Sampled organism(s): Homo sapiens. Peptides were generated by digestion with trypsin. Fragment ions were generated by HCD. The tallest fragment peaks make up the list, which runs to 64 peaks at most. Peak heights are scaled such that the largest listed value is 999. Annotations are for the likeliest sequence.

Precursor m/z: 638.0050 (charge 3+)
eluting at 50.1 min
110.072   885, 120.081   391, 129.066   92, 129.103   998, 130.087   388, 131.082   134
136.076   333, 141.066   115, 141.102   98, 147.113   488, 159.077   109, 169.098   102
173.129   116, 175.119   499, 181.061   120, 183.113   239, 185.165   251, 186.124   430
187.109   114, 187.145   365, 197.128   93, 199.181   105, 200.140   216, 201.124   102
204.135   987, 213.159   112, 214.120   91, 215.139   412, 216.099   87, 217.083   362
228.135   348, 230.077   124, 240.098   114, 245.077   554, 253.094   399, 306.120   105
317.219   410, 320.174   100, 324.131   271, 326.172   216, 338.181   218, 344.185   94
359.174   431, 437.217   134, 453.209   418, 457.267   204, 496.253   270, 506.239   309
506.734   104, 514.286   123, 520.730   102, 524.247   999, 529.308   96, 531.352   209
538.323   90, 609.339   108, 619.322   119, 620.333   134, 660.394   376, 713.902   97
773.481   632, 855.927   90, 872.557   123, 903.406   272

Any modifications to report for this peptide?
None to report.

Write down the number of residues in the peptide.
17 residues long.

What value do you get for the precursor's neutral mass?
The expression (m/z − 1.00728) × 3 evaluates to 1910.993 Da.

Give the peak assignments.
110.072: immonium H
129.103: y1-H2O
130.087: y1-NH3
131.082: a2
141.066: b2-H2O
147.113: y1
159.077: b2
186.124: y2-H2O
187.109: y2-NH3
204.135: y2
317.219: y3
326.172: internal IET-H2O
344.185: internal IET
457.267: internal IETL
520.730: b9^2
531.352: y5
660.394: y6
773.481: y7
872.557: y8
903.406: b8

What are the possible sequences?
GTNDMKQQHVIETLIGK
Est. probability: 0.99

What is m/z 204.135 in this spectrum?
Peak m/z 204.135 -> y2: the last 2 residues (GK), charge 1+.

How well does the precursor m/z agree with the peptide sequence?
The expected m/z is 638.0034, making the error +2.5 ppm.

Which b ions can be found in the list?
b2, b8 and b9.

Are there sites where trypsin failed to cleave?
Cleavage did not occur after K6; the total is 1.